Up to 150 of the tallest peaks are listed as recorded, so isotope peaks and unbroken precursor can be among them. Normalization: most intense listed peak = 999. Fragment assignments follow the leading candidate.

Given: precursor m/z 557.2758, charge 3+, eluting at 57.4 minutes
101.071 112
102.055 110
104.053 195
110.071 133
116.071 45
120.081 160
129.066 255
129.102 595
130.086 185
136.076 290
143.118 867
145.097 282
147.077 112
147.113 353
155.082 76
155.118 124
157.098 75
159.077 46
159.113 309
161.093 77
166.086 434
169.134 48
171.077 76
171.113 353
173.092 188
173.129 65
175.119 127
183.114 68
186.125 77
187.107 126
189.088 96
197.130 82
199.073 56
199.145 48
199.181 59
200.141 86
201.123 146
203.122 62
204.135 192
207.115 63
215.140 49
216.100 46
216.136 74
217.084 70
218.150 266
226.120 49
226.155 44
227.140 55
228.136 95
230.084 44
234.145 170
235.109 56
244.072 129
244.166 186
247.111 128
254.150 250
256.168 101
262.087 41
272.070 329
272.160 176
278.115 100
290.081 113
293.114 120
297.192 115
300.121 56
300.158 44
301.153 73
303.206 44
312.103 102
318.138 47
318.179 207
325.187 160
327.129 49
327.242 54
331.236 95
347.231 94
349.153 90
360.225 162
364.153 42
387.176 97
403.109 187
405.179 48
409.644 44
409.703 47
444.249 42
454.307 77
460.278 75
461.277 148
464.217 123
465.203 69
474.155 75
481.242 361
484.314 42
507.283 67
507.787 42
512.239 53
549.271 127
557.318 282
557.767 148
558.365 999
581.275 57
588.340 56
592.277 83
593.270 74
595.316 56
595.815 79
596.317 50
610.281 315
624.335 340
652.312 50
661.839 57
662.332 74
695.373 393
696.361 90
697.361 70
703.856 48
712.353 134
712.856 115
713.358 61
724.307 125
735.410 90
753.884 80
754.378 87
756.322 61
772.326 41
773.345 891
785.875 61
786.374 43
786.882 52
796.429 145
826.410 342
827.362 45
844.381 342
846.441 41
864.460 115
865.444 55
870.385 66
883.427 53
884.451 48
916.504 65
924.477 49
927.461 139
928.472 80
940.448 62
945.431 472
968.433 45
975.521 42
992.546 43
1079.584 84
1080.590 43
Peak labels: 147.113 [y1 +K], 218.150 [y2 +A], 331.236 [y3 +I], 460.278 [y4 +E], 588.340 [y5 +Q], 735.410 [y6 +F], 864.460 [y7 +E], 992.546 [y8 +K], 1079.584 [y9 +S], 661.839 [y11++ +DQ], 712.353 [y12++ +T], 785.875 [y13++ +M[Oxidation]], 247.111 [b2 +VM[Oxidation]], 129.102 [y1-H2O], 130.086 [y1-NH3], 200.141 [y2-H2O], 201.123 [y2-NH3], 846.441 [y7-H2O], 975.521 [y8-NH3], 595.316 [y10-H2O++], 595.815 [y10-NH3++], 703.856 [y12-NH3++], 183.114 [b2-CH4SO], 101.071 [imm. Q], 102.055 [imm. E], 104.053 [imm. M], 120.081 [imm. F], 596.317 [y10-NH3++ isotope], 712.856 [y12++ isotope], 713.358 [y12++ 2nd isotope], 786.374 [y13++ isotope], 786.882 [y13++ 2nd isotope], 1080.590 [y9 isotope]
Top candidate: VM[Oxidation]TDQSKEFQEIAK
Certainty: 90%
Modifications: oxidation on M2
Molecular formula: C71H116N18O26S
Calculated mass: 1668.8029 Da
Precursor mass error: +1.6 ppm
Intensity explained: 19%
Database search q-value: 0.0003
Protein match: Mammalian ependymin-related protein 1-like (DPMN_088273, A0A9D4KTU5)
Protein positions: 33-46
Precursor neutral mass: 1668.806 Da
Another precursor seems to contribute: EC[Carbamidomethyl]MAYNLSK/2 at m/z 558.25, with 234.145 [y2], 290.081 [b2], 347.231 [y3], 461.277 [y4], 624.335 [y5], 695.373 [y6], 826.410 [y7]

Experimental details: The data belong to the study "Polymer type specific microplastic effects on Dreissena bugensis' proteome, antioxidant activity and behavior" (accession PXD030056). Organism of origin: Dreissena rostriformis bugensis. Conditions of this sample: material: digestive gland. Digest: trypsin. The peptides were measured on Q Exactive HF-X.